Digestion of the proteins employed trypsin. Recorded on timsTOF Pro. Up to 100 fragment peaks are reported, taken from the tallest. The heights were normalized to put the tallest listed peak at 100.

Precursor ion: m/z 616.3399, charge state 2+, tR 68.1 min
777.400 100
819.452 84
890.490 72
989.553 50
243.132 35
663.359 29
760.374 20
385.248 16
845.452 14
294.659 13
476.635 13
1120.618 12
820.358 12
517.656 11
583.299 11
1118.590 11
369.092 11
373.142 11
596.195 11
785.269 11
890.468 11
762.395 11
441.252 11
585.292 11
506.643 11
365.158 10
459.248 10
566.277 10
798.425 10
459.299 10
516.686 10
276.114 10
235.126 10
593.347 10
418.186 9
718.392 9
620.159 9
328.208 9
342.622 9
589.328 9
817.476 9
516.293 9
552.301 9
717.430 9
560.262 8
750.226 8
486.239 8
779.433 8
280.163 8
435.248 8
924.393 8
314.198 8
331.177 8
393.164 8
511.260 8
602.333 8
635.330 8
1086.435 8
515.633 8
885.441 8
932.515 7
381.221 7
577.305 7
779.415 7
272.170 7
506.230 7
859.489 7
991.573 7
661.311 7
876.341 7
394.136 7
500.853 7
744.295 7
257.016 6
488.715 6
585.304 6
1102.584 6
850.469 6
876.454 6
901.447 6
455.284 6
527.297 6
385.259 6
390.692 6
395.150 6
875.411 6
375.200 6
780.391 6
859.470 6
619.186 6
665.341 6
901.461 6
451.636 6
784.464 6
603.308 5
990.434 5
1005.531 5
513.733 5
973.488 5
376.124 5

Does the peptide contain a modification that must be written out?
None.

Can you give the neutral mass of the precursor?
1230.665 Da, where the mass equals 2 times (m/z − 1.00728).

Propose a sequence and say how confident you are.
LEVLNFMLPR (prob. 99%)

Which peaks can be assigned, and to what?
272.170 y2, 385.259 y3, 516.293 y4, 663.359 y5, 777.400 y6, 890.490 y7, 989.553 y8, 1118.590 y9, 243.132 b2, 455.284 b4, 760.374 y6-NH3, 552.301 b5-NH3, 375.200 int LNF

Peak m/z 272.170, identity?
What appears at m/z 272.170 is y2, namely the last 2 residues (PR), charge 1+.

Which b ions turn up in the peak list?
b2 and b4.

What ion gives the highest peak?
The signal at m/z 777.400 corresponds to y6, namely the last 6 residues (NFMLPR), charge 1+.